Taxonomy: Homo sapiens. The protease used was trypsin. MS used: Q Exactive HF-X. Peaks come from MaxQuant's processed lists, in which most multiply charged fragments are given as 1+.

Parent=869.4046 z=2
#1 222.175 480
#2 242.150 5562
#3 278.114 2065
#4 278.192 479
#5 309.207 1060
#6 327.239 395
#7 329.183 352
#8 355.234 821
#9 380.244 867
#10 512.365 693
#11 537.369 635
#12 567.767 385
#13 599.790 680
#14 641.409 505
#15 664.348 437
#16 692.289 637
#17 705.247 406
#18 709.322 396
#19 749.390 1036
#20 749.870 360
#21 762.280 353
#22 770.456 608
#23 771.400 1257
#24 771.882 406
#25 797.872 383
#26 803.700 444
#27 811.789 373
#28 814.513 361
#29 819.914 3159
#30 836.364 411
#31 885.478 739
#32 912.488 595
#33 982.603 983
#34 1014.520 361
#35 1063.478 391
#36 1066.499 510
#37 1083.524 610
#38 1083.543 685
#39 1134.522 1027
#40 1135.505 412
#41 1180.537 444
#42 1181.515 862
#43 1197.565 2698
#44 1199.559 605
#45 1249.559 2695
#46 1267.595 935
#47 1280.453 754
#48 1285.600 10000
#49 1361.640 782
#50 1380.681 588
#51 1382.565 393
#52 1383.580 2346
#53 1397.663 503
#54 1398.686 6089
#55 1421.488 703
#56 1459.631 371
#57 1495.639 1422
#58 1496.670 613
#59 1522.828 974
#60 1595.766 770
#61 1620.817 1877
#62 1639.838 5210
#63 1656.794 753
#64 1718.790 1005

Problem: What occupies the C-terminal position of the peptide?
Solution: The residue is lysine (K).

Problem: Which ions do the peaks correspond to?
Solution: 222.175 -> y2 +AK(+4), 309.207 -> y3 +S, 380.244 -> y4 +A, 512.365 -> y5 +K(+4), 641.409 -> y6 +E, 770.456 -> y7 +E, 885.478 -> y8 +D, 1014.520 -> y9 +E, 1181.515 -> y10 +S(ph), 1383.580 -> y12 +SD, 692.289 -> y12^2, 1496.670 -> y13 +L, 242.150 -> b3 +AAV, 355.234 -> b4 +L, 1083.543 -> y10-H3PO4, 599.790 -> y11-H3PO4^2, 1285.600 -> y12-H3PO4, 1398.686 -> y13-H3PO4, 327.239 -> a4

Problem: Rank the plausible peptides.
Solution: AAVLSDS(ph)EDEEK(+4)ASAK(+4), very high

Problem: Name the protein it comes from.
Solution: Protein IWS1 homolog (IWS1, Q96ST2), residues 394 to 409.

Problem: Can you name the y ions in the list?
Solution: y2, y3, y4, y5, y6, y7, y8, y9, y10, y12 and y13.